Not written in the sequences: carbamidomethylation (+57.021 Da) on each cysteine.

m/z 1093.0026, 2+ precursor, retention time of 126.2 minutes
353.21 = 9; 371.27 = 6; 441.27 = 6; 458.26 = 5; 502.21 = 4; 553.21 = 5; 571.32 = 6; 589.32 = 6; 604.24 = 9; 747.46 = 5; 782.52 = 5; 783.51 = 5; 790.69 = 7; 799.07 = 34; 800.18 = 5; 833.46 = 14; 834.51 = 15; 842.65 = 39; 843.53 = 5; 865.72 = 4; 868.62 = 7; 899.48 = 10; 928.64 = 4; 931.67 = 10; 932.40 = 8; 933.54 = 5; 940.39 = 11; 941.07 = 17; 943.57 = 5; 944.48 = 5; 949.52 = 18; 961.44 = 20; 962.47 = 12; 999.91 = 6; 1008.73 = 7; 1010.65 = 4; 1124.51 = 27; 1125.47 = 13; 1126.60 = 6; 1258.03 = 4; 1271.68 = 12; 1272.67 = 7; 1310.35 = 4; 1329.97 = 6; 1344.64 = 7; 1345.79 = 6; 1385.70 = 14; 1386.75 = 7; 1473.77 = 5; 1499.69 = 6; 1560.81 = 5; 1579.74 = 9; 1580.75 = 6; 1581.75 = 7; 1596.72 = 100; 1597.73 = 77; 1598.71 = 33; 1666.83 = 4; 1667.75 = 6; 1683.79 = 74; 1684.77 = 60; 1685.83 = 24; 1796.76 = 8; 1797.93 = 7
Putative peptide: WTTISPNNFYQNDYFFK 0.99
Chemical formula: C105H137N23O29
Calculated monoisotopic mass: 2183.9953 Da
Bond coverage: 13 of 16
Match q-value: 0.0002
Measured neutral mass: 2183.991 Da
Order taken from the database: N12-D13, F15-K17
Marked peaks: 1596.72 [y(12)] | 1597.73 [y(12) M+1] | 1683.79 [y(13)] | 1684.77 [y(13) M+1] | 842.65 [y(13)^2+] | 799.07 [y(12)^2+] | 1124.51 [y(8)] | 961.44 [y(7)] | 949.52 [y(15)^2+] | 1385.70 [y(10)] | 833.46 [y(6)] | 1125.47 [y(8) M+1] | 1271.68 [y(9)] | 962.47 [y(7) M+1] | 940.39 [y(15)-H2O^2+] | 604.24 [y(4)] | 1579.74 [y(12)-NH3] | 1796.76 [y(14)] | 1581.75 [b(13)] | 1797.93 [y(14) M+1] | 1386.75 [y(10) M+1] | 1272.67 [y(9) M+1] | 571.32 [b(5)-H2O] | 1580.75 [y(12)-NH3 M+1] | 371.27 [b(3)-H2O] | 441.27 [y(3)] | 999.91 [y(16)^2+] | 589.32 [b(5)] | 1499.69 [y(11)] | 783.51 [b(7)-NH3] | 944.48 [y(7)-NH3] | 782.52 [b(7)-H2O] | 943.57 [y(7)-H2O] | 1666.83 [y(13)-NH3] | 502.21 [b(4)]

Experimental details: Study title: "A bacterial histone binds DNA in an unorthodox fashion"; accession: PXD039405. Conditions of this sample: organism: Bdellovibrio bacteriovorus; material: cells; extract: sucrose gradient top fraction (soluble cytosolic proteins); method: LTQ Orbitrap Velos, CID, 120 min stepped gradient. For digestion, trypsin was used. Fragmented by CID. Fragment masses are of low resolution, good to about 0.5 m/z.